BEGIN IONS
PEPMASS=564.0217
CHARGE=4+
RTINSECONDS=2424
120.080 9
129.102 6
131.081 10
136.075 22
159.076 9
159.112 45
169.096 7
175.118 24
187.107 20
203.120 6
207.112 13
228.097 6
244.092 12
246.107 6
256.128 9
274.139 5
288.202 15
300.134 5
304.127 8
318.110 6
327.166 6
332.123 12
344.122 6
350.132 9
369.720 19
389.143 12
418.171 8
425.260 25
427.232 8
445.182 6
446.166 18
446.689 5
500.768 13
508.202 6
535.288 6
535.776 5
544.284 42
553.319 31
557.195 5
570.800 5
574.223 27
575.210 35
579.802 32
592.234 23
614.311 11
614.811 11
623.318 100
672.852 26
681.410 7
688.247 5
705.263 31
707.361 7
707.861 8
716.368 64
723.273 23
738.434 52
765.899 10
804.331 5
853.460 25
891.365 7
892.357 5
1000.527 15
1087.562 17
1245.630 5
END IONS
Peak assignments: y1 +R (175.12), y2 +L (288.20), y3 +H (425.26), y4 +Q (553.32), y5 +K (681.41), y6 +G (738.43), y6^2 (369.72), y7 +D (853.46), y7^2 (427.23), y8 +F (1000.53), y8^2 (500.77), y9 +S (1087.56), y9^2 (544.28), y10^2 +A (579.80), y11 +S (1245.63), y11^2 (623.32), y12^2 +V (672.85), y13^2 +S (716.37), y14^2 +V (765.90), b6 (592.23), b7 +M (723.27), y9-17^2 (535.78), y10-18^2 (570.80), y11-18^2 (614.31), y13-18^2 (707.36), y13-17^2 (707.86), b3-17 (332.12), b4-17 (389.14), b5-18 (445.18), b5-17 (446.17), b6-18 (574.22), b6-17 (575.21), b7-18 (705.26), b8-18 (804.33), b9-18 (891.37), int(SA-28) (131.08), int(SA) (159.08), int(VS-28) (159.11), int(VS-18) (169.10), int(VS) (187.11), int(SAS-18) (228.10), int(GGE) (244.09), int(SAS) (246.11), int(SVS-18) (256.13), int(SVS) (274.14), int(GEM) (318.11), int(SFD) (350.13), F immonium (120.08), Y immonium (136.08), y11-18^2+i (614.81)
Putative peptide: QGYGGEMVSVSASFDGKQHLR
Estimated confidence: secure, 99%
Modified residues: none
Theoretical neutral mass: 2252.0644 Da
Precursor mass error: -3.0 ppm
Matched intensity: 91%
Species: Homo sapiens
Order taken from the database: Q1-E6

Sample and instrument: Sample organism: Homo sapiens. Protease for the digest: trypsin. Tandem mass spectra were obtained by HCD.